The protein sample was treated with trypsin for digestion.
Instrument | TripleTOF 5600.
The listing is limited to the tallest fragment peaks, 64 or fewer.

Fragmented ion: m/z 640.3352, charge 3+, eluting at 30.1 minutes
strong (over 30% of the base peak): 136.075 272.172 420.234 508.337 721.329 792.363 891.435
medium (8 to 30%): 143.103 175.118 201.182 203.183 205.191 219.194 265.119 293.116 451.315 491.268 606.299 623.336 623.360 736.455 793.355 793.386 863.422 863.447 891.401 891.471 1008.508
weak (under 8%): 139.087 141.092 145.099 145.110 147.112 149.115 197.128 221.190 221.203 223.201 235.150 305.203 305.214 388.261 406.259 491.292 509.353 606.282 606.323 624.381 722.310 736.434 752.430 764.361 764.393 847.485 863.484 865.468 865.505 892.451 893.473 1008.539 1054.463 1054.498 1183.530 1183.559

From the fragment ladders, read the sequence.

The precursor at m/z 640.3352, charge 3+, has a neutral mass of 1917.984 Da.

y series from the C-terminal end, starting value H2O + H+ (19.018):
y1 451.315: +432.297 = K(+304.21)
y2 508.337: +57.022 = G
y3 623.360: +115.023 = D
y4 736.455: +113.095 = L/I
y5 865.505: +129.050 = E
Delta mass, final y ion to intact peptide (MH+): 1053.49 = a gap (residues unknown)

Series: b; read from: N-terminus; start: a proton (1.007):
b1 420.234: +419.227 = D with the terminal +304.21
b2 491.268: +71.034 = A
b3 606.299: +115.031 = D
b4 721.329: +115.030 = D
b5 792.363: +71.034 = A
b6 891.435: +99.072 = V
b7 1054.498: +163.063 = Y
b8 1183.530: +129.032 = E

(+304.21)-DADDAVYELDGK(+304.21) is the matched peptide, and its calculated mass is 1917.978 Da. These steps cannot tell L from I.

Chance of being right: 0.99
Annotation: b5 = 792.363, b4 = 721.329, Y immonium = 136.075, b6 = 891.435, y2 = 508.337, b1 = 420.234, y3 = 623.360, b3 = 606.299, y1 = 451.315, y4 = 736.455, b2 = 491.268, whole tag = 305.214, b7 = 1054.498, y5 = 865.505, y5-H2O = 847.485, b8 = 1183.530